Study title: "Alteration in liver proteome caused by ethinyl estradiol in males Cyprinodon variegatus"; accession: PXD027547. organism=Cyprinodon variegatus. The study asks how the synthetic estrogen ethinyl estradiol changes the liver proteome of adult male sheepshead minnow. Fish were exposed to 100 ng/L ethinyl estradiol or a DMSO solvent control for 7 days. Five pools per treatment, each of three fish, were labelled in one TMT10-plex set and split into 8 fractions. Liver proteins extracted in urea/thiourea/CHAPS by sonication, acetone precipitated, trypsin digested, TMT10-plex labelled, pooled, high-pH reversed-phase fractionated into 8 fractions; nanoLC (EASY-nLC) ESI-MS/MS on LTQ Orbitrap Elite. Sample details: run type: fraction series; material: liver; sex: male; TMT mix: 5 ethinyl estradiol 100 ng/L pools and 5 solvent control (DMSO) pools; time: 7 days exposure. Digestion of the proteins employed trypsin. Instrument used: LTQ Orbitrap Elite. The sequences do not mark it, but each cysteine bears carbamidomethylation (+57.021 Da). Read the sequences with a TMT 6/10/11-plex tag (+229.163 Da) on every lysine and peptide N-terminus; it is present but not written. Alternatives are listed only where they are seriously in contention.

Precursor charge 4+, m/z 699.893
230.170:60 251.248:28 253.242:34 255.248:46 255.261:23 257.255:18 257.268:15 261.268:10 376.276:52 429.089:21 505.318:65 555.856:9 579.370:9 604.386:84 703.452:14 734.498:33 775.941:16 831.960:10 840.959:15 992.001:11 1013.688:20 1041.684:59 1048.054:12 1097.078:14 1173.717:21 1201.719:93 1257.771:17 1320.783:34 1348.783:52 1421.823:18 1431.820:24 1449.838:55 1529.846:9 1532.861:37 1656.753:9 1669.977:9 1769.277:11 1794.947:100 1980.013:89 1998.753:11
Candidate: FKPPLCFTTEDADLVVEK, probability 0.99
Mods: only the fixed ones
Molecular formula: C120[13C]12H209N24[15N]3O36S
Explained intensity: 66%
Backbone bonds with an ion: 11 of 17
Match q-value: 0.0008
Protein: Ethanolamine-phosphate phospho-lyase (A0A3Q2GM32)
Location: 339-356
Species: Cyprinodon variegatus
Measured neutral mass: 2795.543 Da
Residues whose order the peaks leave open: F1-K2, P3-L5, E10-D11, A12-L14
Fragment assignments: 1794.947: b11+; 1201.719: b6+; 604.386: y3+; 505.318: y2+; 230.170: cleaved tag; 1041.684: b5+; 1449.838: b8+; 1348.783: b7+; 376.276: y1+; 1532.861: b9-H2O+; 1320.783: a7+; 734.498: b2+; 1431.820: b8-H2O+; 1173.717: a6+; 1013.688: a5+; 775.941: b9++; 1097.078: b15++; 703.452: y4+; 831.960: b10-NH3++